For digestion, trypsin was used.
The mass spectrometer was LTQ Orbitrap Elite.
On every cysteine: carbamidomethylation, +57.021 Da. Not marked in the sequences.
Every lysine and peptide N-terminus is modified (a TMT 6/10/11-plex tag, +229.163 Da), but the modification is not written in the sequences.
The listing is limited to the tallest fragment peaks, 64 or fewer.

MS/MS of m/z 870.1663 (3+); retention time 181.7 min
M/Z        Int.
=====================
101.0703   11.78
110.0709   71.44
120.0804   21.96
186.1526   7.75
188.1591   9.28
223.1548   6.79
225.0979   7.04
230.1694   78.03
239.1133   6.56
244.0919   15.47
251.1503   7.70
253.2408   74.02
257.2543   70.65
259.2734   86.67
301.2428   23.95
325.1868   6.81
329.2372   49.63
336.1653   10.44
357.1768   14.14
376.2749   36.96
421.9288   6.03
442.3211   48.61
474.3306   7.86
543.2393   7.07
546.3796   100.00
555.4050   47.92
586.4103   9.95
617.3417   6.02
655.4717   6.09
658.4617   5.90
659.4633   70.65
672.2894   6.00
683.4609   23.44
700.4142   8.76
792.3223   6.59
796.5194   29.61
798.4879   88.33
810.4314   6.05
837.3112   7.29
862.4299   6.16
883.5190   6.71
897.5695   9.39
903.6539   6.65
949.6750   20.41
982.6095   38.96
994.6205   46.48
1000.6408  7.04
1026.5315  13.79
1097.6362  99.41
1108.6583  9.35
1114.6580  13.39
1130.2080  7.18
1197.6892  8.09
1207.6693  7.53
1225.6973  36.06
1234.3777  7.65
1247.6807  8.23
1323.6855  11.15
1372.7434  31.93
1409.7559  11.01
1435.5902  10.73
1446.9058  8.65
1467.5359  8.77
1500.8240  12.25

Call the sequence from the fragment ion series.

The precursor at m/z 870.1663, charge 3+, has a neutral mass of 2607.477 Da.

Reading the y ions from the C-terminus, with water plus a proton (19.018) as the start:
y1 376.2749: +357.2571 = K(+229.16)
y3 546.3796: +170.1047 = a mass that would fit A + V, or G + L/I
y4 659.4633: +113.0837 = L/I
y5 796.5194: +137.0561 = H
y6 897.5695: +101.0501 = T
y7 994.6205: +97.0510 = P
y8 1108.6583: +114.0378 = N
End of the y ladder to MH+: 1499.83 = a stretch of undetermined residues

b ladder as read from the N-terminus, with a proton (1.007) as the base:
b1 329.2372: +328.2299 = V with the terminal +229.16
b2 442.3211: +113.0839 = L/I
b3 555.4050: +113.0839 = L/I
b4 683.4609: +128.0559 = Q
b5 798.4879: +115.0270 = D
b7 982.6095: +184.1216 = a mass that would fit A + L/I
b8 1097.6362: +115.0267 = D
b9 1225.6973: +128.0611 = Q
b11 1500.8240: +275.1267 = a mass that would fit F + Q

Combined: VLLQD(184.1216 Da)DQ(275.1267 Da)NPTHL(170.1047 Da)K. These steps give only the mass of each gap. Mass does not tell L from I, so L stands for either.

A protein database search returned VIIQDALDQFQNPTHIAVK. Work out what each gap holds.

Gap 184.1216 -> AL (184.121)
Gap 275.1267 -> FQ (275.127)
Gap 170.1047 -> AV (170.106)
The whole peptide comes to 2607.479 Da, against 2607.477 measured.

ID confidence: secure, 99%
Labelled peaks: 101.07: imm Q, 110.07: imm H, 120.08: imm F, 223.15: int HI-CO, 230.17: whole tag, 239.11: int TH, 244.09: int QD, 251.15: int HI, 301.24: a_1, 329.24: b_1, 336.17: int PTH, 357.18: int IQD, 376.27: y_1, 442.32: b_2, 546.38: y_3, 555.41: b_3, 655.47: a_4, 659.46: y_4, 683.46: b_4, 796.52: y_5, 798.49: b_5, 897.57: y_6, 982.61: b_7, 994.62: y_7, 1097.64: b_8, 1108.66: y_8, 1225.70: b_9, 1500.82: b_11